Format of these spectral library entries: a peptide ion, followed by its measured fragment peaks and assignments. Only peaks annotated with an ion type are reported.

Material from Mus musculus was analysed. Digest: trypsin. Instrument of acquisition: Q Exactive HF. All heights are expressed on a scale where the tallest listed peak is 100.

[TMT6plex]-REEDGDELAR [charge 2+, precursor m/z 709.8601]
```
102.056|8 "imm(E)"
112.088|17 "imm(R-NH3)"
157.109|5 "y1-H2O"
158.093|22 "y1-NH3"
173.056|4 "internal-DG"
175.119|100 "y1"
185.129|3 "internal-LA"
229.130|15 "y2-NH3"
230.171|44 "tag ion"
246.157|15 "y2"
302.099|5 "internal-EDG"
342.214|5 "y3-NH3"
359.240|25 "y3"
386.273|14 "b1"
466.221|51 "b6^2"
470.270|8 "y4-H2O"
488.284|65 "y4"
498.287|4 "b2-NH3"
515.315|3 "b2"
521.737|4 "b7-H2O^2"
530.742|25 "b7^2"
586.284|4 "y5-NH3"
587.287|7 "b8^2"
616.363|4 "a3"
627.331|7 "b3-NH3"
660.333|55 "y6"
700.852|9 "prec-H2O^2"
701.347|42 "prec-NH3^2"
742.359|17 "b4-NH3"
759.386|49 "b4"
775.363|9 "y7"
816.408|5 "b5"
904.406|8 "y8"
913.417|4 "b6-H2O"
914.408|22 "b6-NH3"
931.435|43 "b6"
1015.442|9 "y9-H2O"
1032.484|8 "a7"
1033.444|14 "y9"
1043.453|14 "b7-NH3"
1060.479|16 "b7"
1145.564|6 "a8"
1156.536|4 "b8-NH3"
1173.559|6 "b8"
```
Reliability: very strong

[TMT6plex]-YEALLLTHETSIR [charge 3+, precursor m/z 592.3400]
```
102.056|3 "imm(E)"
110.072|69 "imm(H)"
112.087|3 "imm(R-NH3)"
136.076|5 "imm(Y)"
158.093|9 "y1-NH3"
173.129|5 "internal-SI-CO"
175.119|30 "y1"
199.181|2 "internal-LL-CO"
201.124|3 "internal-SI"
211.120|4 "internal-TH-CO"
215.140|2 "internal-LT"
221.104|4 "internal-TH-H2O"
227.175|1 "internal-LL"
230.171|22 "tag ion"
239.114|22 "internal-TH"
249.098|5 "internal-HE-H2O"
267.109|14 "internal-HE"
271.177|5 "y2-NH3"
288.203|4 "y2"
300.119|3 "internal-ETS-H2O"
314.172|1 "internal-EAL"
318.129|1 "internal-ETS"
350.147|2 "internal-THE-H2O"
352.199|2 "internal-LTH"
358.208|2 "y3-NH3"
362.691|2 "y6-H2O^2"
365.240|5 "a1"
368.157|9 "internal-THE"
371.696|13 "y6^2"
375.236|5 "y3"
393.234|12 "b1"
422.219|3 "y7^2"
455.190|2 "internal-HETS"
458.277|2 "y4-H2O"
459.257|1 "y4-NH3"
469.205|2 "internal-THET"
476.283|32 "y4"
494.282|7 "a2"
522.277|57 "b2"
565.320|15 "a3"
587.315|8 "y5-H2O"
605.327|40 "y5"
678.404|18 "a4"
706.399|100 "b4"
725.357|3 "y6-NH3"
742.386|25 "y6"
791.488|5 "a5"
819.483|37 "b5"
825.422|3 "y7-H2O"
843.433|24 "y7"
904.574|1 "a6"
932.571|5 "b6"
938.505|2 "y8-H2O"
956.517|11 "y8"
1015.602|3 "b7-H2O"
1033.617|1 "b7"
1069.600|3 "y9"
```
Reliability: very strong

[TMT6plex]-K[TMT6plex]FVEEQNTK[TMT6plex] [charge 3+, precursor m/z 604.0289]
```
101.071|6 "imm(Q)"
102.056|5 "imm(E)"
120.081|10 "imm(F)"
230.171|100 "tag ion"
294.218|7 "b1^2"
367.752|8 "b2^2"
376.276|37 "y1"
417.287|5 "b3^2"
477.325|9 "y2"
481.808|8 "b4^2"
546.332|5 "b5^2"
587.429|5 "b1"
591.368|7 "y3"
610.360|3 "b6^2"
667.380|2 "b7^2"
702.400|4 "y4-NH3"
719.428|3 "y4"
734.499|4 "b2"
848.468|3 "y5"
962.616|3 "b4"
977.517|3 "y6"
```
Reliability: very strong